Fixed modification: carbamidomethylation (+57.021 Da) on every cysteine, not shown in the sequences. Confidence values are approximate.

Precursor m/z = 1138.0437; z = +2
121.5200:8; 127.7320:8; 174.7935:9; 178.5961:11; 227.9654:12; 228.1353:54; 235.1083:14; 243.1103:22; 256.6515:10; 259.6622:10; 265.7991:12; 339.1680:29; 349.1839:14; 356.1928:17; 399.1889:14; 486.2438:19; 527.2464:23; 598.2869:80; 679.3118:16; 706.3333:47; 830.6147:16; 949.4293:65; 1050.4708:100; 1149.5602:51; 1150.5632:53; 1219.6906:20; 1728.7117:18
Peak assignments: 1050.4708 [y9], 598.2869 [b5], 949.4293 [y8], 228.1353 [LN internal], 1150.5632 [y10 iso1], 1149.5602 [y10], 706.3333 [y6], 527.2464 [b4], 243.1103 [NQ internal], 486.2438 [y4], 356.1928 [LNQ internal], 399.1889 [b3], 349.1839 [y3]
Interpretation: (+42.01)-ELNQAGQETLVTGWGYHSSR
Match probability: 0.90
Mods: acetylation on the N-terminus | Molecular formula: C98H147N29O34 | Backbone bonds with an ion: 9 of 19 | Protein: Vitamin K-dependent protein C (PROC, P04070) | Stretches of unproven order: E1-N3, G6-L10, G13-W14, G15-Y16, S18-R20

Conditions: The biological source of the sample is Homo sapiens. The protease here was trypsin. Fragmentation: HCD.